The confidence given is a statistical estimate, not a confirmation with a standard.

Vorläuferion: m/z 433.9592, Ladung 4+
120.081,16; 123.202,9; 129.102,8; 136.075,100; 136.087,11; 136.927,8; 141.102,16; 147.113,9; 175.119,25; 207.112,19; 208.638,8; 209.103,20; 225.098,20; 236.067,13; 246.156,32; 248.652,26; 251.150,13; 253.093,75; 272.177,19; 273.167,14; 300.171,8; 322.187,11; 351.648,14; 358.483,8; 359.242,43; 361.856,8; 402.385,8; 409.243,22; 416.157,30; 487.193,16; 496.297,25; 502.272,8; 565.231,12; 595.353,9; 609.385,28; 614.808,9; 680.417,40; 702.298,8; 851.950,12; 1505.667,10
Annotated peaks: y_1 (175.12), y_2 (246.16), y_3 (359.24), y_4 (496.30), y_4^2+ (248.65), y_5 (609.39), y_6 (680.42), y_7^2+ (409.24), y_7^3+ (273.17), y_9^2+ (502.27), b_2 (253.09), b_3 (416.16), b_4 (487.19), y_11-H2O^2+ (614.81), a_2 (225.10), internal AH (209.10), internal LH (251.15), internal HAL (322.19), immonium Y (136.08)
Best match: DHYAENDAHALHLAR [0.99]
Modifications: none; Formula: C74H109N25O24; Mass error: -0.0 ppm; Intensity explained: 71%; Bonds covered: 11 of 14; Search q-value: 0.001; Organism: Legionella pneumophila; Order taken from the database: D1-H2, E5-N6, D7-A8

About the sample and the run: Species in the dataset: Legionella pneumophila subsp. pneumophila and Legionella pneumophila subsp. pneumophila str. Philadelphia 1. Experimental condition: strain: Philadelphia 1 (ATCC 33152); extract: StrepXT affinity purification, SDS-PAGE gel band. Enzymatic digestion was performed using trypsin. The spectra were recorded on Orbitrap Exploris 240.